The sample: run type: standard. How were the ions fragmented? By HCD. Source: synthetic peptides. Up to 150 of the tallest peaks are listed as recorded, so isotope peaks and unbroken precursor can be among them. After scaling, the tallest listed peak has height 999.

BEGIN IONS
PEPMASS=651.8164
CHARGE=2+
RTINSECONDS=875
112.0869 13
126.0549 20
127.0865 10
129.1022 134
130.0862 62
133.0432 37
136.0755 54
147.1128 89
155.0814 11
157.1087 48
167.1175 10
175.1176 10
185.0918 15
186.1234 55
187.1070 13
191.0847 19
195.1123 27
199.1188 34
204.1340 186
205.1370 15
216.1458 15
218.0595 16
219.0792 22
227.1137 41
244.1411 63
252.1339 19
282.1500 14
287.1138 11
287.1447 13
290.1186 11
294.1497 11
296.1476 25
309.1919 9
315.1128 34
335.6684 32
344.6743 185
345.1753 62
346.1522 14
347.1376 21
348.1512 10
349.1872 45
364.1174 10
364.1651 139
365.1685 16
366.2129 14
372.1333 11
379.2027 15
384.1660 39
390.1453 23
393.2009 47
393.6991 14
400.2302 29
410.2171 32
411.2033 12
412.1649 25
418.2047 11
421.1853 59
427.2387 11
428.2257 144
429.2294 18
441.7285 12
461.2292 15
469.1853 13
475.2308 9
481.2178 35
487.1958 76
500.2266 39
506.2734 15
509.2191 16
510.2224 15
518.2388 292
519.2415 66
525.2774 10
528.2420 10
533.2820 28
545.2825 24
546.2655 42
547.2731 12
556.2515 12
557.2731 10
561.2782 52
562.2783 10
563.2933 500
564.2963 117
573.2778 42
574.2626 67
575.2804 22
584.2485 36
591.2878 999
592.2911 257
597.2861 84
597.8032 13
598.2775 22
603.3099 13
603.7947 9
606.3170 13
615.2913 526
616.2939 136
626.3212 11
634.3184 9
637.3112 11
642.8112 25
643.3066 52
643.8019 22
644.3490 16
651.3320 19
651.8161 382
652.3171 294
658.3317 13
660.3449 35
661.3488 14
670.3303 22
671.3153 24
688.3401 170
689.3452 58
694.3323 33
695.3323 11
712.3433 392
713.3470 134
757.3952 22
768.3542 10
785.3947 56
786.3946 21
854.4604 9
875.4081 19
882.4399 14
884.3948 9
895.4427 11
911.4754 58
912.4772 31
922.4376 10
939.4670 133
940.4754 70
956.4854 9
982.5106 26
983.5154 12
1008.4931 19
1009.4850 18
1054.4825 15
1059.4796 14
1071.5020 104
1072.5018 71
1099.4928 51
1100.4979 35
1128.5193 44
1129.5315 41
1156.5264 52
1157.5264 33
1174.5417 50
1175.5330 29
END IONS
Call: RSPSYPPPGC[+57.0215]GK
ID confidence: confident
Formula: C56H87N17O17S | Intensity explained: 84% | Bonds covered: 9 of 11 | Neutral mass: 1301.618 Da | Residues the ladder does not order: R1-S2, P3-S4
Ion assignments: 147.1128 y1, 204.1340 y2, 364.1651 y3, 421.1853 y4, 518.2388 y5, 615.2913 y6, 712.3433 y7, 875.4081 y8, 244.1411 b2, 428.2257 b4, 591.2878 b5, 688.3401 b6, 344.6743 b6^2, 785.3947 b7, 393.2009 b7^2, 882.4399 b8, 441.7285 b8^2, 939.4670 b9, 1099.4928 b10, 1156.5264 b11, 129.1022 y1-H2O, 130.0862 y1-NH3, 186.1234 y2-H2O, 187.1070 y2-NH3, 346.1522 y3-H2O, 347.1376 y3-NH3, 1128.5193 y11-H2O, 227.1137 b2-NH3, 410.2171 b4-H2O, 573.2778 b5-H2O, 574.2626 b5-NH3, 670.3303 b6-H2O, 671.3153 b6-NH3, 335.6684 b6-H2O^2, 922.4376 b9-NH3, 461.2292 b9-H2O^2, 216.1458 a2, 400.2302 a4, 563.2933 a5, 660.3449 a6, 757.3952 a7, 911.4754 a9, 1071.5020 a10, 642.8112 prec-H2O^2, 643.3066 prec-NH3^2, 651.8161 prec^2, 127.0865 internal PG-CO, 155.0814 internal PG, 167.1175 internal PP-CO, 185.0918 internal SP, 195.1123 internal PP, 218.0595 internal GC[+57.0215], 252.1339 internal PPG, 315.1128 internal PGC[+57.0215], 349.1872 internal PPPG, 372.1333 internal PGC[+57.0215]G, 412.1649 internal PPGC[+57.0215], 469.1853 internal PPGC[+57.0215]G, 509.2191 internal PPPGC[+57.0215], 112.0869 immonium R-NH3, 133.0432 immonium C(cam), 136.0755 immonium Y, 205.1370 y2 13C, 345.1753 b6^2 13C, 365.1685 y3 13C, 393.6991 b7^2 13C, 429.2294 b4 13C, 519.2415 y5 13C, 564.2963 a5 13C, 592.2911 b5 13C, 616.2939 y6 13C, 652.3171 prec^2 13C, 661.3488 a6 13C, 689.3452 b6 13C, 713.3470 y7 13C, 786.3946 b7 13C, 912.4772 a9 13C, 940.4754 b9 13C, 1072.5018 a10 13C, 1100.4979 b10 13C, 1129.5315 y11-H2O 13C, 1157.5264 b11 13C